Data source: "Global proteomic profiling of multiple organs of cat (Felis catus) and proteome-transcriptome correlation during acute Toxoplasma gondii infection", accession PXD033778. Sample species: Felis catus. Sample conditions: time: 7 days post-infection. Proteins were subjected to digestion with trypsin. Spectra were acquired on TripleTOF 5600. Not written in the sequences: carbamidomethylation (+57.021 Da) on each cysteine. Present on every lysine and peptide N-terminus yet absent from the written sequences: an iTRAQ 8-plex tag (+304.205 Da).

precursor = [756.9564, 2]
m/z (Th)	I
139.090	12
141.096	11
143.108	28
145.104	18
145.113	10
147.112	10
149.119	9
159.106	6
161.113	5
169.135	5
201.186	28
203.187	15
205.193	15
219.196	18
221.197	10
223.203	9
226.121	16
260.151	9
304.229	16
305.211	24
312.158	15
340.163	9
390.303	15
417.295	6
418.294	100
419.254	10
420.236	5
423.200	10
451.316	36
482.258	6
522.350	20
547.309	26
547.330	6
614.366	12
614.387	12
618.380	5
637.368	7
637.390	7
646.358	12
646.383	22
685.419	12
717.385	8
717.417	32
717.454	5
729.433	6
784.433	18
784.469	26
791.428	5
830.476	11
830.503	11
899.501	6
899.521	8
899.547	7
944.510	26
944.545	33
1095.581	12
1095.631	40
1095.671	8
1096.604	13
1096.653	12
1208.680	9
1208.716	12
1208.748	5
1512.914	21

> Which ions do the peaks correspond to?
m/z 451.316: y1 +K
m/z 614.387: y2 +Y
m/z 685.419: y3 +A
m/z 899.521: y5 +DV
m/z 1095.631: y7 +PV
m/z 418.294: b1 +L
m/z 729.433: b4 +PVD
m/z 899.547: b6 +VA
m/z 390.303: a1
m/z 1512.914: precursor
m/z 482.258: int PVDVA
m/z 305.211: intact tag

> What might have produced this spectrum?
LPVDVAYK, 99%
Looks chimeric with: NQVALNPQNTVFDAK/3 at m/z 756.42, with y2 522.350, b2 547.309, b3 646.383, b4 717.417, b5 830.503, b6 944.545